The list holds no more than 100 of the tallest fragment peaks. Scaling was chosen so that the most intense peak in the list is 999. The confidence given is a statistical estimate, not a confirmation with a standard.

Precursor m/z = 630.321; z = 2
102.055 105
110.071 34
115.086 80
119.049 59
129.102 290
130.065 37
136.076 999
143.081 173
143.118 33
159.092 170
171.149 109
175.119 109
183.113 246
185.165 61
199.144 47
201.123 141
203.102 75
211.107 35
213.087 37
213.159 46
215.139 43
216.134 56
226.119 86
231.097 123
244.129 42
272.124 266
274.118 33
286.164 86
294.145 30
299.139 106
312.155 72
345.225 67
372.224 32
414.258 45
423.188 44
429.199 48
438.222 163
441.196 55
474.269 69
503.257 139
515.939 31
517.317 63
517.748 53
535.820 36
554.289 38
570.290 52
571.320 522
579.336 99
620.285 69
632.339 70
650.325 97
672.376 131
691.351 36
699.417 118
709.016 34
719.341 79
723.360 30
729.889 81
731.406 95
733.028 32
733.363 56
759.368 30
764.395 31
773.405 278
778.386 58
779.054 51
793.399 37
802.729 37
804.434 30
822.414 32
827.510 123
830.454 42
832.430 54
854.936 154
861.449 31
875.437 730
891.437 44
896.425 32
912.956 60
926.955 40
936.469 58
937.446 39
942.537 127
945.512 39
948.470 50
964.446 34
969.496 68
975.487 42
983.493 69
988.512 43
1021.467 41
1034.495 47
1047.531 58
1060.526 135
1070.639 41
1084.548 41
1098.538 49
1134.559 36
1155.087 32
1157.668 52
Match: AAELPQFPGSSR
Confidence: 0.99
Modifications: none
Elemental formula: C55H86N16O18
Theoretical neutral mass: 1258.6306 Da
Protein match: Phenylalanine--tRNA ligase beta subunit (pheT, B2UP38)
Location: 738-749
Taxon: Akkermansia muciniphila
Order not shown by the fragments: P8-S11
Peak annotations: 102.055 = E immonium, 115.086 = a2, 143.081 = b2, 175.119 = y1, 244.129 = a3, 272.124 = b3, 438.222 = y8^2, 503.257 = y5, 650.325 = y6, 778.386 = y7, 875.437 = y8, 988.512 = y9
Likely interfering peptide: VVDDVVDGLTAR [z=2] - 199.144 = b2, 429.199 = b4, 632.339 = y6, 731.406 = y7, 1060.526 = y10, 1084.548 = b11

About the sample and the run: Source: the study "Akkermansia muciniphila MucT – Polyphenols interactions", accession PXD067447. Taxonomy: Akkermansia muciniphila ATCC BAA-835. Cell pellets lysed by sonication in Tris buffer, proteins reduced, alkylated and trypsin digested; peptides analysed by nanoLC-MS/MS on an nLC1000 with an Orbitrap Exploris 480. Protease: trypsin. Spectra from Orbitrap Exploris 480, fragmentation method HCD.